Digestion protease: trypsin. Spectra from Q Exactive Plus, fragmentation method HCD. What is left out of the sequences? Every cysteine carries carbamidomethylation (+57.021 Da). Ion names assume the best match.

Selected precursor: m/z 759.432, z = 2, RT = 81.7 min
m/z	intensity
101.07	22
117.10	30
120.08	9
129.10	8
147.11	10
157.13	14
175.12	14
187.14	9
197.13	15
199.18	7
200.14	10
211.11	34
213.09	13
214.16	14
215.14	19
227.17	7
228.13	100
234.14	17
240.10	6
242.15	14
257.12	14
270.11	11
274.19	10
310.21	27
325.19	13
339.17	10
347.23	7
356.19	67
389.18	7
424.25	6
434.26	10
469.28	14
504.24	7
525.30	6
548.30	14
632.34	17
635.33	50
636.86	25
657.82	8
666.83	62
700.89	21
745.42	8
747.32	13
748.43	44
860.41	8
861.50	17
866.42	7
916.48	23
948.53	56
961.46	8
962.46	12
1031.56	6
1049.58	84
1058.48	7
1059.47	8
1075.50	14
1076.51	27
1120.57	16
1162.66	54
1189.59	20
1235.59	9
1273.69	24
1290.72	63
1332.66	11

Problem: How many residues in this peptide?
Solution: 14 residues long.

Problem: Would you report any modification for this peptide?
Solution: No reportable modification.

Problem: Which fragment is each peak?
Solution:
ion	m/z
y(1)	147.11
y(2)	234.14
y(3)	347.23
y(4)	434.26
y(5)	548.30
y(6)	635.33
y(7)	748.43
y(8)	861.50
y(9)	948.53
y(10)	1049.58
y(11)	1162.66
y(12)	1290.72
b(2)	228.13
b(3)	356.19
b(4)	469.28
y(1)-18	129.10
y(10)-18	1031.56
y(12)-17	1273.69
y(12)-18^2	636.86
y(13)-18^2	700.89
b(2)-17	211.11
b(3)-17	339.17
a(2)	200.14
internal LT-28	187.14
internal LT-18	197.13
internal LL-28	199.18
internal QL-28	214.16
internal LT	215.14
internal LL	227.17
internal QL	242.15
internal QQ	257.12
immonium Q	101.07

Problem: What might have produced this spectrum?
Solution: VQQLTSLLSNSLSK
Assignment confidence: 99%